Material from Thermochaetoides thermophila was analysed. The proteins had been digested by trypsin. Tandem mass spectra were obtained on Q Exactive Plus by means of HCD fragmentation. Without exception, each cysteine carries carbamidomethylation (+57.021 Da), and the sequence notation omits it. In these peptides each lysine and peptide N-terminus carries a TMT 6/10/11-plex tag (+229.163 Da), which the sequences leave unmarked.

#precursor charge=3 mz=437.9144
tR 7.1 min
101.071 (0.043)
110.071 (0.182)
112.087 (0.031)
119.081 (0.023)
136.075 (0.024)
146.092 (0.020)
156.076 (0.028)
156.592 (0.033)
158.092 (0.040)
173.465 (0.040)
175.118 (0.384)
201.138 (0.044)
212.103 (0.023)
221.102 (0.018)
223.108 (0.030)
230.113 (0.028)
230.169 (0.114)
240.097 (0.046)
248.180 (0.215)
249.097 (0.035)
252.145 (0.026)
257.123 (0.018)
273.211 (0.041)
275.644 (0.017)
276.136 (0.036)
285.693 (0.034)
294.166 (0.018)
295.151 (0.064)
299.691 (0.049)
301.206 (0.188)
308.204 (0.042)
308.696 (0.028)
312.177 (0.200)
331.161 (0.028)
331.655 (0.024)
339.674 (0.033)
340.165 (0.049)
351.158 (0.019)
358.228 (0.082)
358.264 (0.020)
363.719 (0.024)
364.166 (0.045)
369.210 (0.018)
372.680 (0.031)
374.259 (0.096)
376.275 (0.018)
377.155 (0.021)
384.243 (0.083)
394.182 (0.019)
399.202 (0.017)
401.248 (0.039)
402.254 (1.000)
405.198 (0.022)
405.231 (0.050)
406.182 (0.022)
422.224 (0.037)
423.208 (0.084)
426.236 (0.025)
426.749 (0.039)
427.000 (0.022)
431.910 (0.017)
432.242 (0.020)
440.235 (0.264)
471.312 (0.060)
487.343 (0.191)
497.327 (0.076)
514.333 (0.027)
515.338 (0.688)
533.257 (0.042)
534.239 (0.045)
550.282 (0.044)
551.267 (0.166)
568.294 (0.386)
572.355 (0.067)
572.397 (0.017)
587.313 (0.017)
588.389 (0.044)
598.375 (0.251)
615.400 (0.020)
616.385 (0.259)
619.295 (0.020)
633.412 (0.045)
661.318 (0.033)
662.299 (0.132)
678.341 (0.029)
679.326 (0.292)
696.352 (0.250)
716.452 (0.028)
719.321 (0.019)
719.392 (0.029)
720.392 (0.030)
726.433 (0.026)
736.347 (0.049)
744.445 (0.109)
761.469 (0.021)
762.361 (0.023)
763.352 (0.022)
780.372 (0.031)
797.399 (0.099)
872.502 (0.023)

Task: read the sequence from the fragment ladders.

The precursor is at m/z 437.9144, its charge is 3+, and its neutral mass is 1310.721 Da.

y-ion series, C-terminus onward, starting at 19.018 (water plus a proton):
y1 175.118: +156.100 = R
y2 312.177: +137.059 = H
y3 440.235: +128.058 = Q
y4 568.294: +128.059 = Q
y5 696.352: +128.058 = Q
y6 797.399: +101.047 = T
The whole peptide (MH+) lies 514.33 above the last y ion, matching possibly V + W, after taking off the terminal +229.16

From a start of one proton (1.007), the b ions read from the N-terminal end:
b1 301.206: +300.199 = A with the terminal +229.16
b2 402.254: +101.048 = T
b3 515.338: +113.084 = L/I
b4 616.385: +101.047 = T
b5 744.445: +128.060 = Q
b6 872.502: +128.057 = Q
From: last b ion; to: whole peptide (MH+ - H2O); difference: 421.22 = a gap, not read here

The matching sequence is ATLTQQQHR, which has a calculated mass of 1310.726 Da. These steps cannot tell L from I.

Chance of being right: 99%
Ion assignments: 101.07 = imm(Q), 110.07 = imm(H), 112.09 = imm(R-NH3), 156.59 = y2++, 158.09 = y1-NH3, 175.12 = y1, 212.10 = TQ-H2O internal, 230.11 = TQ internal, 230.17 = whole tag, 257.12 = QQ internal, 273.21 = a1, 276.14 = y4-NH3++, 294.17 = y2-H2O, 295.15 = y2-NH3, 301.21 = b1, 312.18 = y2, 340.17 = y5-NH3++, 374.26 = a2, 384.24 = b2-H2O, 394.18 = QQH internal, 399.20 = y6++, 402.25 = b2, 422.22 = y3-H2O, 423.21 = y3-NH3, 431.91 = prec-H2O+++, 432.24 = prec-NH3+++, 440.24 = y3, 487.34 = a3, 497.33 = b3-H2O, 515.34 = b3, 550.28 = y4-H2O, 551.27 = y4-NH3, 568.29 = y4, 588.39 = a4, 598.38 = b4-H2O, 616.39 = b4, 679.33 = y5-NH3, 696.35 = y5, 716.45 = a5, 726.43 = b5-H2O, 744.45 = b5, 780.37 = y6-NH3, 797.40 = y6, 872.50 = b6